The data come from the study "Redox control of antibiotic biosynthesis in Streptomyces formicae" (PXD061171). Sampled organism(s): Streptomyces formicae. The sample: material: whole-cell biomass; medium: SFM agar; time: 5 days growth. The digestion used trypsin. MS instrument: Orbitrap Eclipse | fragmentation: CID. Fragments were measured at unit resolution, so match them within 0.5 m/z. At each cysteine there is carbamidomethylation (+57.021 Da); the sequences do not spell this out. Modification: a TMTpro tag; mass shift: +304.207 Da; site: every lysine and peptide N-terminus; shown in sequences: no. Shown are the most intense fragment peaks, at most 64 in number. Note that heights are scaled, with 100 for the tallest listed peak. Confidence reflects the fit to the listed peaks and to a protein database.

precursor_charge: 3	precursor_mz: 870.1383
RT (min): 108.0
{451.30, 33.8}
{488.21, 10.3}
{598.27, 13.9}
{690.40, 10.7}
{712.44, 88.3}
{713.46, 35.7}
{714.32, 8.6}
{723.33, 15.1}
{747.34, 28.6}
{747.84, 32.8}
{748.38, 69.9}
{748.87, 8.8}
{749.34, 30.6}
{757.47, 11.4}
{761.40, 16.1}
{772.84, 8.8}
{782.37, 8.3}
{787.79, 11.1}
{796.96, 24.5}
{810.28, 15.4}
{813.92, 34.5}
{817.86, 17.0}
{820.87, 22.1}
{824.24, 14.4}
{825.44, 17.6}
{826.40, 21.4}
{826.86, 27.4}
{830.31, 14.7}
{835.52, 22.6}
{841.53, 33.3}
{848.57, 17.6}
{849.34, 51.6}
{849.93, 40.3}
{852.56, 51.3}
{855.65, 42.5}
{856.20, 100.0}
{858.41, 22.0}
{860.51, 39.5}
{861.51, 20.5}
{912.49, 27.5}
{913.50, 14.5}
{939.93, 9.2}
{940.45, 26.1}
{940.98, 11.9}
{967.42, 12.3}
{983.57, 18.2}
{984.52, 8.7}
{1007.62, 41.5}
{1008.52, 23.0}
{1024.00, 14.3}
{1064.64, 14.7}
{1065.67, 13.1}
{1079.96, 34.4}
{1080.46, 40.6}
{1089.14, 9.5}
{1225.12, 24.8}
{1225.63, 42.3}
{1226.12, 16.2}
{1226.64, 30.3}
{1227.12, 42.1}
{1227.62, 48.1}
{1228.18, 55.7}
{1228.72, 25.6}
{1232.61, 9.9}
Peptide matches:
1) VETIIFGPADFMASINM(ox)K (almost certain)
Modified residues: oxidation on M17
Calculated monoisotopic mass: 2607.3938 Da
Precursor mass error: -0.3 ppm
Explained intensity: 36%
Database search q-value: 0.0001
Observed mass: 2607.393 Da
What each peak is: 451.30 y(1)+, 598.27 y(2)+, 712.44 y(3)+, 825.44 y(4)+, 912.49 y(5)+, 983.57 y(6)+, 772.84 y(11)++, 860.51 b(5)+, 1007.62 b(6)+, 1064.64 b(7)+, 1232.61 b(9)+, 748.38 b(11)++, 813.92 b(12)++, 849.34 b(13)++, 1079.96 b(17)++, 713.46 y(3)+ isotope, 861.51 b(5)+ isotope, 913.50 y(5)+ isotope, 984.52 y(6)+ isotope, 1008.52 b(6)+ isotope